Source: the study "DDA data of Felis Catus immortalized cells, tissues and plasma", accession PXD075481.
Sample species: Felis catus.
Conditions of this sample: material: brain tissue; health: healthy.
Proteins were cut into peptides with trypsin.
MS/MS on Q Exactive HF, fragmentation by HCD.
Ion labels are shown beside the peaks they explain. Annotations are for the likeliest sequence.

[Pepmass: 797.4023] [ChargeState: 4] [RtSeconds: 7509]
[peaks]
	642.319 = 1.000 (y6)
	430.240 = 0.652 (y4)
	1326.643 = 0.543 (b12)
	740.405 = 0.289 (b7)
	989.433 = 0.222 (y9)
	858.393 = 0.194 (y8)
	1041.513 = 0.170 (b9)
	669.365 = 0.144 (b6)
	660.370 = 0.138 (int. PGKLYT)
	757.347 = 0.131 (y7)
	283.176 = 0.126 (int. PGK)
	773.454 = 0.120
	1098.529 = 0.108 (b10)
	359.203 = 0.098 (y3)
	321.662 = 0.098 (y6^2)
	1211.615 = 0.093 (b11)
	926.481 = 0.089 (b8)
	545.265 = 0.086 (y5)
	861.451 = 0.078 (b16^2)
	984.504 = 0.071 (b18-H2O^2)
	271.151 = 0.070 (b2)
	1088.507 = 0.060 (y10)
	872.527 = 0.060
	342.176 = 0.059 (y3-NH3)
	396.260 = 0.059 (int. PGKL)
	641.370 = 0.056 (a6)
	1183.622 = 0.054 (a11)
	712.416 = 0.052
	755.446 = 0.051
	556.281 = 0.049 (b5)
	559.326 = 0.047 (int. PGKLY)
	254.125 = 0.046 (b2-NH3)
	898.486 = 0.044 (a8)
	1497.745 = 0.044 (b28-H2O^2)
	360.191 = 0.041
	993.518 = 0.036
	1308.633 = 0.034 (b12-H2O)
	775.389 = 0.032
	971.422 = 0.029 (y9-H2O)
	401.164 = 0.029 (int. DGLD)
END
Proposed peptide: NRPTSIAWDGLDPGKLYTLVMTDPDAPSR
Estimated confidence: 99%
PTMs: none
Monoisotopic mass: 3185.5815 Da
Cleavages seen: 18 of 28
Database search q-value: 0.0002
Organism: Felis catus
Observed mass: 3185.580 Da
Order not fixed by the main ion series: N1-R2, P3-S5, P13-L16, Y17-L19, P27-R29